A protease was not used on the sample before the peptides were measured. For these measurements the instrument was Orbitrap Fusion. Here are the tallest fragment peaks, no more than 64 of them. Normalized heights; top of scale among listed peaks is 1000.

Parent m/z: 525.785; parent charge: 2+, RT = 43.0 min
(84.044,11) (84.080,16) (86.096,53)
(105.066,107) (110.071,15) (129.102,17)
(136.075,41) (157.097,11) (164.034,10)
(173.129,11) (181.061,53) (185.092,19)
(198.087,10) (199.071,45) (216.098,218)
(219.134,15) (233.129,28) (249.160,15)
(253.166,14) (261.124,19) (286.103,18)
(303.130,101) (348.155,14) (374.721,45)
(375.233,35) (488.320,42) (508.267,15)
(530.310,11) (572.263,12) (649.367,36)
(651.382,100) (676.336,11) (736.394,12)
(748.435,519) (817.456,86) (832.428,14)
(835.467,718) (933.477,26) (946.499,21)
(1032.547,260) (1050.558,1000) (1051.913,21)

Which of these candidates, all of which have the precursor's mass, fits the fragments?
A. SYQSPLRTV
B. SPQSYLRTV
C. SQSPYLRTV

SQSPYLRTV, choice C. How many b and y ions does each candidate match? 6 for A, 8 for B and 12 for C.

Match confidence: almost certain, 99%
Assignments:
mz,ion
84.04,imm. Q-NH3
86.10,imm. L/I
136.08,imm. Y
157.10,internal SP-CO
185.09,internal SP
198.09,b2-H2O
199.07,b2-NH3
216.10,b2
219.13,y2
233.13,internal PY-CO
261.12,internal PY
286.10,b3-NH3
303.13,b3
348.16,internal SPY
374.72,y6++
375.23,y3
488.32,y4
530.31,internal PYLR
651.38,y5
676.34,b6
748.44,y6
817.46,y7-H2O
832.43,b7
835.47,y7
933.48,b8
946.50,y8-NH3
1050.56,precursor